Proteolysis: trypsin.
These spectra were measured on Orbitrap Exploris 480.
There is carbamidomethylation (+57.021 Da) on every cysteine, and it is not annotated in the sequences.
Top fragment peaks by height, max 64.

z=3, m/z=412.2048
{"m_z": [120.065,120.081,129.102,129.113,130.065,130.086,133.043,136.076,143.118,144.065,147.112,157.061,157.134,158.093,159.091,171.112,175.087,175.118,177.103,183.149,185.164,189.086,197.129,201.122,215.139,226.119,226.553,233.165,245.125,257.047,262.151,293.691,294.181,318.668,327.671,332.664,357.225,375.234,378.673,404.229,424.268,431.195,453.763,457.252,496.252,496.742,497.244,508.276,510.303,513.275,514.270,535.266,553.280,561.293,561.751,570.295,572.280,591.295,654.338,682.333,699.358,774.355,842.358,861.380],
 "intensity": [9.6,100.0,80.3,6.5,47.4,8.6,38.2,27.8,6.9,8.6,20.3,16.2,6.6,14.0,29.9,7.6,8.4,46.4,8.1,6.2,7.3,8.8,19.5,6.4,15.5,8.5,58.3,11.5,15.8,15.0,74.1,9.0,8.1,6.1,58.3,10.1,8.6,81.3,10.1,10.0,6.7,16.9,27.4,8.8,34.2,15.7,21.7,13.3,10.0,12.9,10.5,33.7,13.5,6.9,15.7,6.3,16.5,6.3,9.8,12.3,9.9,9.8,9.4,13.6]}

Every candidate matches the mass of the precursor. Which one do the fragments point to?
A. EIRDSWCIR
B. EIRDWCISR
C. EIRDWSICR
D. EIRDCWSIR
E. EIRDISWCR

Option B.

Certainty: confident, 99%
Identified fragments: 175.12 y1, 262.15 y2, 375.23 y3, 535.27 y4, 496.74 y7++, 553.28 y8++, 514.27 b4, 158.09 y1-NH3, 245.13 y2-NH3, 357.23 y3-H2O, 496.25 b4-H2O, 497.24 b4-NH3, 682.33 b5-H2O, 842.36 b6-H2O, 215.14 a2, 129.11 imm(R), 133.04 imm(C(cam)), 159.09 imm(W)